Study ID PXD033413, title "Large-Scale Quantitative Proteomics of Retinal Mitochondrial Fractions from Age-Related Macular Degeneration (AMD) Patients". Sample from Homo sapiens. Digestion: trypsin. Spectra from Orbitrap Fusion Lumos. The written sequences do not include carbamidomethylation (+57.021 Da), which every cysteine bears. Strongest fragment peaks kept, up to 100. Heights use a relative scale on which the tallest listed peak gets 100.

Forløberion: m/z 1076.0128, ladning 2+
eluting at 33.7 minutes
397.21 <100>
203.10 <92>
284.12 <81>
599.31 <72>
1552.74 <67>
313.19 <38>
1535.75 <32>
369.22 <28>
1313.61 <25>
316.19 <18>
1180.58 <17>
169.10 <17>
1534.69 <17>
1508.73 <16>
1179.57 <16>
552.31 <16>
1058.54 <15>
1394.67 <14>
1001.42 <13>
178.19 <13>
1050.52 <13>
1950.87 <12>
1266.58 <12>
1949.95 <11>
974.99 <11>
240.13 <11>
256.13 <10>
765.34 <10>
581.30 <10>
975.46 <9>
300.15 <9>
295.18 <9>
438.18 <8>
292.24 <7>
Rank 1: APAPSKPGESQESQGTPGELPS
ID confidence: fairly high, 90%
Alternative assignments: none close
Modified residues: none | Formula: C90H143N25O36 | Theoretical neutral mass: 2150.0128 Da | Residues whose order the peaks leave open: A1-P2, P4-K6, P7-Q11, G15-T16, P17-E19, P21-S22
Ion assignments: 203.10 = y(2) +PS, 316.19 = y(3) +L, 599.31 = y(6) +PGE, 169.10 = b(2) +AP, 240.13 = b(3) +A, 552.31 = b(6) +PSK, 1050.52 = b(11), 1179.57 = b(12) +E, 1266.58 = b(13) +S, 1394.67 = b(14) +Q, 1552.74 = b(16) +GT, 581.30 = y(6)-18, 1534.69 = b(16)-18, 256.13 = int APS, 284.12 = int PGE, 295.18 = int PSK-18, 300.15 = int GEL, 313.19 = int PSK, 397.21 = int PGEL, 1180.58 = b(12)+i